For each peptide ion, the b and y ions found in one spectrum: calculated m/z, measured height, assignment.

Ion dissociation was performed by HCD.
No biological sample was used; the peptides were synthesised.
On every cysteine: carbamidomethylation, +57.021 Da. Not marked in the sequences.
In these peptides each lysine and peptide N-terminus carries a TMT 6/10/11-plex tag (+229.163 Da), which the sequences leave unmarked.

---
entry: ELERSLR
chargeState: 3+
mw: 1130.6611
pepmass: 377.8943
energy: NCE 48
msms:
- [175.119, 100, "y1"]
- [266.172, 7, "y4++"]
- [288.203, 16, "y2"]
- [330.693, 2, "y5++"]
- [359.213, 99, "b1"]
- [375.235, 33, "y3"]
- [379.224, 10, "b4++"]
- [387.235, 5, "y6++"]
- [472.297, 20, "b2"]
- [601.339, 12, "b3"]
- [757.441, 3, "b4"]

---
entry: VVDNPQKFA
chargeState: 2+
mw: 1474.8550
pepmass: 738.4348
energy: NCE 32
msms:
- [329.239, 54, "b1"]
- [428.307, 31, "b2"]
- [543.334, 100, "b3"]
- [594.381, 17, "y3"]
- [620.377, 51, "b7++"]
- [657.377, 33, "b4"]
- [693.911, 38, "b8++"]
- [819.493, 48, "y5"]
- [933.536, 56, "y6"]
- [1048.562, 16, "y7"]
- [1147.631, 26, "y8"]

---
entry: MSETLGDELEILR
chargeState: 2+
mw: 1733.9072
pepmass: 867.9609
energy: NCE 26
msms:
- [175.119, 51, "y1"]
- [288.203, 9, "y2"]
- [361.211, 47, "b1"]
- [401.287, 32, "y3"]
- [448.243, 15, "b2"]
- [530.330, 5, "y4"]
- [577.285, 36, "b3"]
- [643.414, 28, "y5"]
- [678.333, 19, "b4"]
- [772.456, 100, "y6"]
- [791.417, 31, "b5"]
- [848.439, 9, "b6"]
- [887.483, 9, "y7"]
- [944.505, 31, "y8"]
- [963.465, 89, "b7"]
- [1057.589, 14, "y9"]
- [1092.508, 32, "b8"]
- [1158.636, 26, "y10"]
- [1205.592, 10, "b9"]
- [1287.679, 9, "y11"]
- [1334.635, 35, "b10"]
- [1374.711, 36, "y12"]
- [1447.719, 13, "b11"]
- [1560.803, 19, "b12"]

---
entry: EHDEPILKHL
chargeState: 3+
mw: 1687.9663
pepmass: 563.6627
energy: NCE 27
msms:
- [132.102, 4, "y1"]
- [248.639, 3, "b2++"]
- [269.161, 81, "y2"]
- [306.153, 22, "b3++"]
- [313.713, 12, "y3++"]
- [359.213, 7, "b1"]
- [370.255, 34, "y4++"]
- [370.674, 44, "b4++"]
- [419.201, 80, "b5++"]
- [426.797, 4, "y5++"]
- [475.323, 73, "y6++"]
- [475.743, 31, "b6++"]
- [496.272, 9, "b2"]
- [539.845, 35, "y7++"]
- [611.299, 76, "b3"]
- [626.419, 46, "y3"]
- [710.914, 100, "b8++"]
- [739.503, 31, "y4"]
- [740.341, 66, "b4"]
- [852.587, 6, "y5"]
- [949.640, 8, "y6"]
- [1063.562, 4, "b7"]

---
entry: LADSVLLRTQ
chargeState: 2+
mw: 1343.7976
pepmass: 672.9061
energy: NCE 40
msms:
- [147.076, 25, "y1"]
- [248.124, 40, "y2"]
- [343.254, 65, "b1"]
- [404.225, 16, "y3"]
- [414.291, 26, "b2"]
- [517.309, 11, "y4"]
- [529.318, 98, "b3"]
- [549.348, 23, "b8++"]
- [599.871, 7, "b9++"]
- [616.350, 70, "b4"]
- [630.393, 9, "y5"]
- [715.419, 95, "b5"]
- [729.462, 7, "y6"]
- [816.494, 100, "y7"]
- [828.503, 61, "b6"]
- [931.521, 12, "y8"]
- [941.587, 14, "b7"]
- [1002.558, 30, "y9"]

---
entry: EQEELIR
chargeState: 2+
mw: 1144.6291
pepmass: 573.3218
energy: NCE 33
msms:
- [175.119, 100, "y1"]
- [288.203, 6, "y2"]
- [359.213, 20, "b1"]
- [401.287, 30, "y3"]
- [487.271, 9, "b2"]
- [530.330, 21, "y4"]
- [616.314, 23, "b3"]
- [659.372, 4, "y5"]
- [745.357, 39, "b4"]
- [787.431, 10, "y6"]
- [858.441, 40, "b5"]
- [971.525, 20, "b6"]

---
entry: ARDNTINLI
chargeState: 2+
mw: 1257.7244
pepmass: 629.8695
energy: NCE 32
msms:
- [132.102, 2, "y1"]
- [245.186, 9, "y2"]
- [343.693, 3, "b4++"]
- [359.229, 2, "y3"]
- [394.217, 8, "b5++"]
- [450.759, 11, "b6++"]
- [507.780, 100, "b7++"]
- [564.322, 52, "b8++"]
- [572.335, 7, "b3"]
- [787.426, 2, "b5"]
- [900.510, 5, "b6"]
- [1014.553, 10, "b7"]
- [1127.637, 1, "b8"]

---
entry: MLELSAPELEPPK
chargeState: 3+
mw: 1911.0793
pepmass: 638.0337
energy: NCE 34
msms:
- [237.168, 11, "y2++"]
- [285.694, 68, "y3++"]
- [361.211, 2, "b1"]
- [376.276, 46, "y1"]
- [473.328, 47, "y2"]
- [519.805, 3, "y7++"]
- [570.381, 100, "y3"]
- [603.337, 14, "b3"]
- [699.424, 10, "y4"]
- [716.421, 14, "b4"]
- [803.453, 28, "b5"]
- [812.508, 5, "y5"]
- [874.491, 55, "b6"]
- [941.551, 2, "y6"]
- [1100.586, 26, "b8"]
- [1213.670, 3, "b9"]
- [1342.713, 8, "b10"]

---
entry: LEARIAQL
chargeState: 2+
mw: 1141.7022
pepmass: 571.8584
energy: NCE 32
msms:
- [260.160, 11, "y2"]
- [350.221, 22, "b4++"]
- [406.763, 11, "b5++"]
- [442.282, 33, "b6++"]
- [472.297, 22, "b2"]
- [506.311, 100, "b7++"]
- [671.420, 11, "y6"]
- [883.556, 11, "b6"]

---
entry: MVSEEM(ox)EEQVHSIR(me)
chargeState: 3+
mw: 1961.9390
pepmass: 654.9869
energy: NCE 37
msms:
- [189.135, 39, "y1"]
- [263.658, 37, "y4++"]
- [302.219, 13, "y2"]
- [313.193, 6, "y5++"]
- [361.211, 15, "b1"]
- [389.251, 58, "y3"]
- [441.743, 5, "y7++"]
- [460.279, 37, "b2"]
- [526.310, 100, "y4"]
- [547.311, 32, "b3"]
- [625.378, 56, "y5"]
- [676.354, 75, "b4"]
- [753.437, 45, "y6"]
- [805.396, 84, "b5"]
- [882.479, 27, "y7"]
- [952.432, 16, "b6"]
- [1011.522, 19, "y8"]
- [1081.474, 12, "b7"]
- [1210.517, 5, "b8"]

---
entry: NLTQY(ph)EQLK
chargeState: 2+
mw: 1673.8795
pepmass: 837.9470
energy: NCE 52
msms:
- [344.213, 100, "b1"]
- [376.276, 22, "y1"]
- [457.297, 23, "b2"]
- [489.360, 7, "y2"]
- [558.345, 14, "b3"]
- [617.418, 2, "y3"]
- [686.403, 8, "b4"]
- [746.461, 1, "y4"]
- [929.433, 1, "b5"]

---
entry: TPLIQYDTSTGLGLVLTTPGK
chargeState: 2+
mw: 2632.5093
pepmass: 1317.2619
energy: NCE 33
msms:
- [331.218, 37, "b1"]
- [376.276, 14, "y1"]
- [433.297, 2, "y2"]
- [530.350, 100, "y3"]
- [541.355, 16, "b3"]
- [631.398, 27, "y4"]
- [654.439, 24, "b4"]
- [732.445, 20, "y5"]
- [782.497, 18, "b5"]
- [845.529, 24, "y6"]
- [944.598, 12, "y7"]
- [945.561, 12, "b6"]
- [1057.682, 4, "y8"]
- [1060.588, 16, "b7"]
- [1114.703, 14, "y9"]
- [1152.157, 4, "y20++"]
- [1161.635, 6, "b8"]
- [1248.667, 4, "b9"]
- [1284.809, 6, "y11"]
- [1349.715, 4, "b10"]
- [1385.857, 2, "y12"]
- [1406.736, 2, "b11"]
- [1472.889, 4, "y13"]
- [1519.821, 4, "b12"]
- [1573.936, 4, "y14"]
- [1688.963, 2, "y15"]
- [1689.926, 4, "b14"]
- [1788.995, 4, "b15"]

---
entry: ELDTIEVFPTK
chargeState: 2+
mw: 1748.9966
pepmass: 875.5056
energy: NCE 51
msms:
- [359.213, 68, "b1"]
- [376.276, 19, "y1"]
- [472.297, 19, "b2"]
- [477.323, 8, "y2"]
- [574.376, 12, "y3"]
- [587.324, 100, "b3"]
- [688.371, 35, "b4"]
- [721.445, 2, "y4"]
- [801.456, 8, "b5"]
- [930.498, 7, "b6"]